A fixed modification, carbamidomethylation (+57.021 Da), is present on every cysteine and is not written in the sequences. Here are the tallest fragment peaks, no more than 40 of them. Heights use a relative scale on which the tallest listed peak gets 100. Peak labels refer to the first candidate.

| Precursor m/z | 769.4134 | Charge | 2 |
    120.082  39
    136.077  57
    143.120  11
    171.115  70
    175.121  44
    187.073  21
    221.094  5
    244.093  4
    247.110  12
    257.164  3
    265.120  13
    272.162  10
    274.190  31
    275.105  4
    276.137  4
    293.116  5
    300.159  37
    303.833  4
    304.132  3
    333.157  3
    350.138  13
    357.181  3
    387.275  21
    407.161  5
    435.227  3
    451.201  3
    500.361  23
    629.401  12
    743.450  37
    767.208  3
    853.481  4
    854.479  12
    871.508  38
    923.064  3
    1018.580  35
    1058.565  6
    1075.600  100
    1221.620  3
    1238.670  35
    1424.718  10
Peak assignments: none
Likeliest peptide: unassigned
Precursor neutral mass: 1536.812 Da

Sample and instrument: Sample origin: Borreliella burgdorferi. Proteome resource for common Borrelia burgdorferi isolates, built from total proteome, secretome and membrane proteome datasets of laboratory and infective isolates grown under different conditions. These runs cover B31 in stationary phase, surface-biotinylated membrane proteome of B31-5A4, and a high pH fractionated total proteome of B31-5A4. Recorded for this sample: strain: B31; time: stationary phase; method: Q Exactive.